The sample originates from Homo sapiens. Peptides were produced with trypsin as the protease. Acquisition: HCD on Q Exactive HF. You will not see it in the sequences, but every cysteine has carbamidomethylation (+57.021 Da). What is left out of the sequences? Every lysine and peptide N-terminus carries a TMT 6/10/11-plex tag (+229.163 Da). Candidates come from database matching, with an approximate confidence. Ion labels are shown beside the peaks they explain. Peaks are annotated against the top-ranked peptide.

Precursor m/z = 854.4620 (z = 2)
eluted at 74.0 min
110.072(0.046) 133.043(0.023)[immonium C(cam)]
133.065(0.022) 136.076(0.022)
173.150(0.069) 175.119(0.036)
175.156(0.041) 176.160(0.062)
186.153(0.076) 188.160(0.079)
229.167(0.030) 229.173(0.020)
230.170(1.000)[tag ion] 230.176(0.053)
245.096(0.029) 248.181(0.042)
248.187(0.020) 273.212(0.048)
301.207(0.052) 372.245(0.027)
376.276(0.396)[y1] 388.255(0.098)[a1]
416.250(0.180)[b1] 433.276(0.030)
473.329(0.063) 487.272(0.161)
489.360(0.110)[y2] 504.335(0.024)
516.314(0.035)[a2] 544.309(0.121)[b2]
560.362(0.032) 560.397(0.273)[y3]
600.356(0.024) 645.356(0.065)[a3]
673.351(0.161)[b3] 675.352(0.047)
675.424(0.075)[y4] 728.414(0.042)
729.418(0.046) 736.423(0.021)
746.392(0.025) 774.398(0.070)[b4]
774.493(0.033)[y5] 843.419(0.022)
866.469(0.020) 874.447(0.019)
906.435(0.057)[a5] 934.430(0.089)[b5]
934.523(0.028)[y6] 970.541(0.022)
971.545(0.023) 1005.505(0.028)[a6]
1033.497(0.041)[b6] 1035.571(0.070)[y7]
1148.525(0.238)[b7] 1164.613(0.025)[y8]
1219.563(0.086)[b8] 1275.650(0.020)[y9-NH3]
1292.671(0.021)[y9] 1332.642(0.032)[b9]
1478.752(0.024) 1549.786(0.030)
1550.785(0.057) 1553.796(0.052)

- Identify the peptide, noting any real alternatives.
  WQETCVDAIK
Assignment confidence: very strong, 99%

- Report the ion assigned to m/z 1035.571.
  m/z 1035.571, ion y7, the last 7 residues (TCVDAIK), charge 1+.

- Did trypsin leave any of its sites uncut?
  It has none.

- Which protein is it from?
  BAR/IMD domain-containing adapter protein 2-like 1 (BAIAP2L1, Q9UHR4), residues 225 to 234.